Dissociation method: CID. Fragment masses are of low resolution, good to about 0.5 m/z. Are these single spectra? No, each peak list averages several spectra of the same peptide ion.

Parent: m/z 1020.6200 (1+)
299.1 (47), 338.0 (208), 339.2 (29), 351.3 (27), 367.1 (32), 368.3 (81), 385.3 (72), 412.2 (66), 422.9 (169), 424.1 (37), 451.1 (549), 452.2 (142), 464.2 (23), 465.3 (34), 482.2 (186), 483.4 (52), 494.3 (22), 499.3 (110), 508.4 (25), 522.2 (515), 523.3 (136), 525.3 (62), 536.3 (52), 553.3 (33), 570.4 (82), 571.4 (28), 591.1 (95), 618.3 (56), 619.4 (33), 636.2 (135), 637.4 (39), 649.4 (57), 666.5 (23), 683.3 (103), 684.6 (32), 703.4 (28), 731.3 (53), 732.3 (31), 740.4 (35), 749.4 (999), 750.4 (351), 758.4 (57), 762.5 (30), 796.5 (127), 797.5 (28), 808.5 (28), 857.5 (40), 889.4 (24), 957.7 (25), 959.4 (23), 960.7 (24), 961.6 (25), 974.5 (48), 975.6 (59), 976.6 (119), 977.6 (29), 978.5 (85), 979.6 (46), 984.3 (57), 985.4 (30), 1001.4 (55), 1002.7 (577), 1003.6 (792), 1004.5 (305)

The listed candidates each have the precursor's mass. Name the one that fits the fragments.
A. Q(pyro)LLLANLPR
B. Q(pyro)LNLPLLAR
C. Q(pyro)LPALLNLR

Option A, Q(pyro)LLLANLPR.

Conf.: 99%
Marked peaks: b7+ 749.4, precursor-NH3+ 1003.6, precursor-H2O+ 1002.7, b4+ 451.1, b5+ 522.2, b7+ isotope 750.4, b3+ 338.0, y4-NH3+ 482.2, b4+ isotope 452.2, b5+ isotope 523.3, b6+ 636.2, y7+ 796.5, y4+ 499.3, y6+ 683.3, y5+ 570.4, y4-NH3+ isotope 483.4, y5+ isotope 571.4, y7+ isotope 797.5